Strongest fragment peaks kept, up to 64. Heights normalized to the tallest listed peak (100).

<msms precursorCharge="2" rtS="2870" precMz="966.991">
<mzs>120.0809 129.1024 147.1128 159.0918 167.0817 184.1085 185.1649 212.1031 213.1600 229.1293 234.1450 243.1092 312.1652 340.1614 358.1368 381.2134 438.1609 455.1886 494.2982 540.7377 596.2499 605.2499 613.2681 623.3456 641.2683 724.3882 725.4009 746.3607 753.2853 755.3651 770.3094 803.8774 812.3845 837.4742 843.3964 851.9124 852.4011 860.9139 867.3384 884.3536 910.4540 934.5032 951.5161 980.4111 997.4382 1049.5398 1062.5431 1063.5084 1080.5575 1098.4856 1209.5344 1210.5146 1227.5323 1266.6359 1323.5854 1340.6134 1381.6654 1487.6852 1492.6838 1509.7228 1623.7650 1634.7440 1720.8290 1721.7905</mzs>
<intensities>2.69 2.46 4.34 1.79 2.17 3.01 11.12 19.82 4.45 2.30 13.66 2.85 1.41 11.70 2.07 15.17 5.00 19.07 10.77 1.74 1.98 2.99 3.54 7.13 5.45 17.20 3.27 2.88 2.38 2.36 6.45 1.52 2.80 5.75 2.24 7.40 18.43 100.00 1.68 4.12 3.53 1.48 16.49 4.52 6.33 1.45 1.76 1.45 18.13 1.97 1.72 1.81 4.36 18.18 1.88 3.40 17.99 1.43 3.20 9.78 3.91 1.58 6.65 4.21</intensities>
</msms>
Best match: LVPNQDWENITELFSK 0.99
Intensity explained: 85%; Protein: Beta-Ala-His dipeptidase (Celly_1612, F0RA92); Taxon: Cellulophaga lytica; Measured neutral mass: 1931.967 Da; Order not shown by the fragments: none
Peak labels: 120.0809 F immonium, 129.1024 y1-H2O, 147.1128 y1, 159.0918 W immonium, 184.1085 internal PN-CO, 185.1649 a2, 212.1031 internal PN, 213.1600 b2, 234.1450 y2, 243.1092 internal NQ, 340.1614 internal PNQ, 358.1368 internal NQD, 381.2134 y3, 455.1886 internal PNQD, 494.2982 y4, 623.3456 y5, 641.2683 internal PNQDW, 724.3882 y6, 746.3607 y12-H2O++, 755.3651 y12++, 770.3094 internal PNQDWE, 803.8774 y13-NH3++, 812.3845 y13++, 837.4742 y7, 851.9124 y14-H2O++, 852.4011 y14-NH3++, 860.9139 y14++, 910.4540 y15++, 951.5161 y8, 1062.5431 y9-H2O, 1080.5575 y9, 1266.6359 y10, 1381.6654 y11, 1492.6838 y12-NH3, 1509.7228 y12, 1623.7650 y13, 1720.8290 y14

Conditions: The study covers Cellulophaga lytica and Pseudosulfitobacter pseudonitzschiae. Sample details: material: cells from agar colonies; medium: RMAR agar (1.2% agar). enzyme=trypsin. Acquired on Orbitrap Exploris 480 with HCD.